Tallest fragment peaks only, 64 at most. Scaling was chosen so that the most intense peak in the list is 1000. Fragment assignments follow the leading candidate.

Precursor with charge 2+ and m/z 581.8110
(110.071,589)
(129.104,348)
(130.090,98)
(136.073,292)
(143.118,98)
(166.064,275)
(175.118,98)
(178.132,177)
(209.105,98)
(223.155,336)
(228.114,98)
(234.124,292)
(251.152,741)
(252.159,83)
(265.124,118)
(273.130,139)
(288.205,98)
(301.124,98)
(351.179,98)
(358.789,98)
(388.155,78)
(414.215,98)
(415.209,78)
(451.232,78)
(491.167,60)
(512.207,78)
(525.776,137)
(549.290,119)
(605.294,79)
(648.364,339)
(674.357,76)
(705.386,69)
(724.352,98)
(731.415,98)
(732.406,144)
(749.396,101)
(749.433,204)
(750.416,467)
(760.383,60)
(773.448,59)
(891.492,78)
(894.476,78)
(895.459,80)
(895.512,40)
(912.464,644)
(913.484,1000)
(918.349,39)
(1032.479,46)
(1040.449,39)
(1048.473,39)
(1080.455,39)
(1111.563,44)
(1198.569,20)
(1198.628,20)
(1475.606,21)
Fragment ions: 175.118 is y1 | 288.205 is y2 | 549.290 is y5 | 648.364 is y6 | 912.464 is y8 | 251.152 is b2 | 414.215 is b3 | 351.179 is b6 2+ | 731.415 is y7-H2O | 894.476 is y8-H2O | 895.459 is y8-NH3 | 223.155 is a2 | 110.071 is imm(H)
Potential peptides:
1. LHYTVSSSLR, high, 99%
Monoisotopic mass: 1161.6142 Da
Intensity explained: 38%
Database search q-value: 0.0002
Protein's organism: Oryctolagus cuniculus
Stretches of unproven order: L1-H2

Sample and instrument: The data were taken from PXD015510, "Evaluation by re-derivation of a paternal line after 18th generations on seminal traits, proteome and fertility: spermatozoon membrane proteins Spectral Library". Sample origin: Oryctolagus cuniculus cuniculus. Recorded for this sample: strain: paternal line R; material: spermatozoa. The protease here was trypsin. The instrument in this experiment was TripleTOF 5600.